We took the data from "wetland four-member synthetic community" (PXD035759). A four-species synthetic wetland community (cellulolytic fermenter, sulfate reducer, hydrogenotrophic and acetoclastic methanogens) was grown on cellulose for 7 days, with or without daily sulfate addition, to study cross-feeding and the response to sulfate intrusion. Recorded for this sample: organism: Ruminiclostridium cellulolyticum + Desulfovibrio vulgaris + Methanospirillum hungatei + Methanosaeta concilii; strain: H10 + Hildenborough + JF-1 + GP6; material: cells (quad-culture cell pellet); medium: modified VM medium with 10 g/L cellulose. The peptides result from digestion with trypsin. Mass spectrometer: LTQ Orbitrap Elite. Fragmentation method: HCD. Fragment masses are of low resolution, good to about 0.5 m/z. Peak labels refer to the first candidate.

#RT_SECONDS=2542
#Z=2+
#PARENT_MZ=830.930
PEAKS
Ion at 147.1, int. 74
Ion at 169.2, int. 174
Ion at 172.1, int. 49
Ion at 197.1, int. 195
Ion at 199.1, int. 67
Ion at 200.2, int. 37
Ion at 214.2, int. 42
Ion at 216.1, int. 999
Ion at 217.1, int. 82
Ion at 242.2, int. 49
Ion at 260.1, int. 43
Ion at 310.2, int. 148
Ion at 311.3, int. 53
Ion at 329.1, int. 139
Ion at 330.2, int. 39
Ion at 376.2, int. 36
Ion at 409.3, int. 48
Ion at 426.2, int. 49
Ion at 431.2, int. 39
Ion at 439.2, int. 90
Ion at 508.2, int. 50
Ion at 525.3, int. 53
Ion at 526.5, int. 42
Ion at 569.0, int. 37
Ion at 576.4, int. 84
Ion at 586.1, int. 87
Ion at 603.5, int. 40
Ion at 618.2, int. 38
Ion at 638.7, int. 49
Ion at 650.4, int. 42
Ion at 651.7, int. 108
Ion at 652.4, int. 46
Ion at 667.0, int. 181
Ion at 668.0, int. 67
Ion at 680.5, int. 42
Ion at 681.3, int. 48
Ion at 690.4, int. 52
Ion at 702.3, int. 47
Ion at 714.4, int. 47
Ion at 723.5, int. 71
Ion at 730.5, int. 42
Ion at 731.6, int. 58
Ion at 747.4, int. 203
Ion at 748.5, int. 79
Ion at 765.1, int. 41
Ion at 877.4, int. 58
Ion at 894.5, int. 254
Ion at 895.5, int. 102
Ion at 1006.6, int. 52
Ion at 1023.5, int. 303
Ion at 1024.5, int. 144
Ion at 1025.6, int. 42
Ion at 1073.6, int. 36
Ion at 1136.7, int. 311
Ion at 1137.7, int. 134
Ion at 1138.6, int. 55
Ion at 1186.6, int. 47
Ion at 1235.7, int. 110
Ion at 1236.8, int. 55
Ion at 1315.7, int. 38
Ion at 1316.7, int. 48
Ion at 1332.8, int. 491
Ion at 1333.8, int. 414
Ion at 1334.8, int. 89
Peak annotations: 147.1 y1, 260.1 y2, 576.4 y5, 690.4 y6, 747.4 y7, 894.5 y8, 1023.5 y9, 1136.7 y10, 569.0 y10++, 1235.7 y11, 1332.8 y12, 667.0 y12++, 723.5 y13++, 216.1 b2, 329.1 b3, 426.2 b4, 525.3 b5, 242.2 y2-H2O, 877.4 y8-NH3, 1315.7 y12-NH3, 199.1 b2-NH3, 409.3 b4-NH3, 508.2 b5-NH3, 748.5 y7 13C, 895.5 y8 13C, 1024.5 y9 13C, 1137.7 y10 13C, 1236.8 y11 13C, 1333.8 y12 13C
Match: TNLPVIEFGNSNDIK (prob. 0.99)
Elemental formula: C73H117N19O25; Calculated mass: 1659.8468 Da; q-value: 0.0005; Organism: Ruminiclostridium cellulolyticum; Order taken from the database: T1-N2, S11-D13